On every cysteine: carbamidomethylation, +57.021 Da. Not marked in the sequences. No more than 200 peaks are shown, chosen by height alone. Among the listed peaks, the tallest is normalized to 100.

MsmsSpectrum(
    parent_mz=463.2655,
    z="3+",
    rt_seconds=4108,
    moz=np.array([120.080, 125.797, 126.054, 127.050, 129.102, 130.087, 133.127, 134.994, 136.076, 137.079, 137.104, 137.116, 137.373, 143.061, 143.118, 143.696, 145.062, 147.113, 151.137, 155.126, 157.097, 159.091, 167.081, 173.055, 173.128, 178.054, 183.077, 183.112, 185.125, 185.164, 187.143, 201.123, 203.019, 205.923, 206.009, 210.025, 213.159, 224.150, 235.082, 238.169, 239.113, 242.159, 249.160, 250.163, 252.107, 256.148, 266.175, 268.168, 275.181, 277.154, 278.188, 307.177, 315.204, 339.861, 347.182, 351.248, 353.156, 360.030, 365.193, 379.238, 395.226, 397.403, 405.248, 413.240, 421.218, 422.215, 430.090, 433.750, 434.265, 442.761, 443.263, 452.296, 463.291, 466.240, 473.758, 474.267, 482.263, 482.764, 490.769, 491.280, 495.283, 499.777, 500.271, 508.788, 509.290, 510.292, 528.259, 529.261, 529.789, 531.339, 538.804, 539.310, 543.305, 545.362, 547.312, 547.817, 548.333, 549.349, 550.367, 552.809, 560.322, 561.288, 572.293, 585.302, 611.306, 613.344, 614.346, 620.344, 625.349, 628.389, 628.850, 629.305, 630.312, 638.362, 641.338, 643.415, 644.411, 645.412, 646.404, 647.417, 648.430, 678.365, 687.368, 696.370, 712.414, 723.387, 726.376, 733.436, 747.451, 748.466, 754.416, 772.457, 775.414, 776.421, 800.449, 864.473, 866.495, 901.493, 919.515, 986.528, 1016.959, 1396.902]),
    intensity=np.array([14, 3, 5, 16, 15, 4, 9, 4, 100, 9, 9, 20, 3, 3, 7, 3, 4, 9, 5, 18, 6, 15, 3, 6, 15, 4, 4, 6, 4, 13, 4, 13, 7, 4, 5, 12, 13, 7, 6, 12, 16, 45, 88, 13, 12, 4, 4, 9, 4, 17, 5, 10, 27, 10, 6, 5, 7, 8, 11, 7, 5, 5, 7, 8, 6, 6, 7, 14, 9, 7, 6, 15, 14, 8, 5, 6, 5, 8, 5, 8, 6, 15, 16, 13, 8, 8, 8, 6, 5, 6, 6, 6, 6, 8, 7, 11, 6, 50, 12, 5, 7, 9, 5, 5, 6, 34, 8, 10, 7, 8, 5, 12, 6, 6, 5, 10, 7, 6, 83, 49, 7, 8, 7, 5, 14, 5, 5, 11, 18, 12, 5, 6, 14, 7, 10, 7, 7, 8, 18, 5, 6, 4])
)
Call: LYINHTPPPLSK(+8) [confident, 99%]
Elemental formula: C59[13C]6H102N14[15N]2O17
Precursor error: -0.3 ppm
Share of listed intensity explained: 43%
Cleavages seen: 9 of 11
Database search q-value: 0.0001
Protein match: THO complex subunit 2 (THOC2, Q8NI27)
Organism: Homo sapiens
Ion assignments: 155.126 [y1], 242.159 [y2], 452.296 [y4], 549.349 [y5], 275.181 [y5++], 646.404 [y6], 747.451 [y7], 442.761 [y8++], 499.777 [y9++], 277.154 [b2], 641.338 [b5], 137.116 [y1-H2O], 224.150 [y2-H2O], 531.339 [y5-H2O], 266.175 [y5-H2O++], 628.389 [y6-H2O], 866.495 [y8-H2O], 433.750 [y8-H2O++], 490.769 [y9-H2O++], 547.312 [y10-H2O++], 547.817 [y10-NH3++], 628.850 [y11-H2O++], 249.160 [a2], 613.344 [a5], 353.156 [internal NHT], 365.193 [internal INH], 395.226 [internal PPLS], 405.248 [internal PPPL], 466.240 [internal INHT], 528.259 [internal YINH], 136.076 [imm(Y)], 137.079 [imm(Y) iso1], 250.163 [a2 iso1], 443.263 [y8++ iso1], 614.346 [a5 iso1]

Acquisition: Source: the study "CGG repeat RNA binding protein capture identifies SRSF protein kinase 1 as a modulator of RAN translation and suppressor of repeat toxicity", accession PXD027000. The origin of the sample is Homo sapiens. Sample conditions: strain: HEK293T; material: cells; extract: FLAG pull-down of PP7-tagged RNA. Protease: trypsin. Fragmentation by HCD; spectra measured on Orbitrap Fusion.